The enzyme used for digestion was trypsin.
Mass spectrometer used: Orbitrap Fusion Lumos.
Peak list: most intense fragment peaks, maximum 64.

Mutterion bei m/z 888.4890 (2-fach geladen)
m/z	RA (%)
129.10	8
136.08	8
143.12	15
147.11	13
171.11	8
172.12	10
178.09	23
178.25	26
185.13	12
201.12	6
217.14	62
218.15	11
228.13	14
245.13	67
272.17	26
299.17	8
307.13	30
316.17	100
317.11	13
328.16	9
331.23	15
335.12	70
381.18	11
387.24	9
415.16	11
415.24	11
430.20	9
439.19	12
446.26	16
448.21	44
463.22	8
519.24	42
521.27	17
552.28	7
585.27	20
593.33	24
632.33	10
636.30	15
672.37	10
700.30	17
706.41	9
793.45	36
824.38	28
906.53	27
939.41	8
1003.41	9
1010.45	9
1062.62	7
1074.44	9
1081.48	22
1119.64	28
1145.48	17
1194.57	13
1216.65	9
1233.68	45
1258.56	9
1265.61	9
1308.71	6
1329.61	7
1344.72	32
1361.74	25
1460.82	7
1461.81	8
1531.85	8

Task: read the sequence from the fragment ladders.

For precursor m/z 888.4890 and charge 2+: neutral mass 1774.963 Da.

The y series goes from the C-terminus, and its starting value is water plus a proton (19.018):
y1 147.11: +128.09 = K
y2 218.15: +71.04 = A
y3 331.23: +113.08 = L/I
y4 446.26: +115.03 = D
y5 593.33: +147.07 = F
y6 706.41: +113.08 = L/I
y7 793.45: +87.04 = S
y8 906.53: +113.08 = L/I
y? 1062.62: +156.09 = a gap that could be R, or G + V
y? 1119.64: +57.02 = G
y? 1233.68: +114.04 = N
y? 1361.74: +128.06 = Q
y? 1460.82: +99.08 = V
y? 1531.85: +71.03 = A
From the final y ion to the full peptide (MH+): 244.12 = a gap that could be F + P, or L/I + M

b series | from N-terminus | start H+ (1.007):
b2 245.13: +244.12 = a gap that could be F + P, or L/I + M
b3 316.17: +71.04 = A
b4 415.24: +99.07 = V

Result: [244.12]AVQNG[156.09]LSLFDLAK, incomplete where a mass is shown. Each L may be isoleucine.

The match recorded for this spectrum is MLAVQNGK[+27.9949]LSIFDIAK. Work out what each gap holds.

The gap of 244.12 is ML, calculated 244.125.
The gap of 156.09 is K[+27.9949], calculated 156.090.
Whole peptide: calculated 1774.965 Da, measured 1774.963.

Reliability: probable, 90%
Marked peaks:
b3 316.17
b2 245.13
a2 217.14
y11 1233.68
y7 793.45
y12-NH3 1344.72
y10 1119.64
y8 906.53
y12 1361.74
y5 593.33
y4 446.26
y3 331.23
internal-AV-CO 143.12
internal-VQ 228.13
y1 147.11
internal-LA 185.13
y2 218.15
b4 415.24
y12-H2O^2 672.37
a4 387.24
y6 706.41
internal-NGK[+27.9949] 328.16
y11-NH3 1216.65
internal-SIFD 463.22
y1-H2O 129.10
internal-AV 171.11
y13 M+1 1461.81
internal-AVQ 299.17
y14 1531.85
y9 1062.62
y13 1460.82
y2-NH3 201.12